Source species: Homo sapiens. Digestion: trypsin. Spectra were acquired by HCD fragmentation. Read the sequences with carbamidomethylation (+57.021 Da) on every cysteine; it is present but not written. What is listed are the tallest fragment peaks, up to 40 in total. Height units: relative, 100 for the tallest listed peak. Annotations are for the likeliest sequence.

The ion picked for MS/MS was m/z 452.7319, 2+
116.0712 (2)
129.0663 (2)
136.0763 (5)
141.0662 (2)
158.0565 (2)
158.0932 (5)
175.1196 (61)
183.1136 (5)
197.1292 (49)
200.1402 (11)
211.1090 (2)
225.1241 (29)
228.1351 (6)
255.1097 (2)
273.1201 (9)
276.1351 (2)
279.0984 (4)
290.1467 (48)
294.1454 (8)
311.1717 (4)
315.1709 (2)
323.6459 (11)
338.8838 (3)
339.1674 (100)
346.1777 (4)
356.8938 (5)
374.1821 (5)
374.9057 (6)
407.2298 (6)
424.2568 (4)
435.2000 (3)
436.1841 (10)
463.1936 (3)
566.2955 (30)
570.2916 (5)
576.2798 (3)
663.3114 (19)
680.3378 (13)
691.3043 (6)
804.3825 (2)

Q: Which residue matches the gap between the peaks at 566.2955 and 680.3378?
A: Delta = 114.0423; match: asparagine (N) (residue mass 114.0429).

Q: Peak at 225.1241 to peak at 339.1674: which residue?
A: gap=114.0433; residue=asparagine (N); residue mass=114.0429

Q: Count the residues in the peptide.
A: 7 amino acid residues.

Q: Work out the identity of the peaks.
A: 175.1196 y1, 290.1467 y2, 566.2955 y4, 680.3378 y5, 225.1241 b2, 339.1674 b3, 158.0932 y1-NH3, 273.1201 y2-NH3, 435.2000 y3-H2O, 436.1841 y3-NH3, 663.3114 y5-NH3, 197.1292 a2, 311.1717 a3, 200.1402 internal LN-CO, 228.1351 internal LN, 279.0984 internal YD, 136.0763 imm(Y)

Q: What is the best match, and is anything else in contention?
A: (-17.03)-QLNLYDR
Estimated confidence: strong

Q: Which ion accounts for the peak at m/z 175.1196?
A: The peak at m/z 175.1196 is y1: the last residue (R), charge 1+.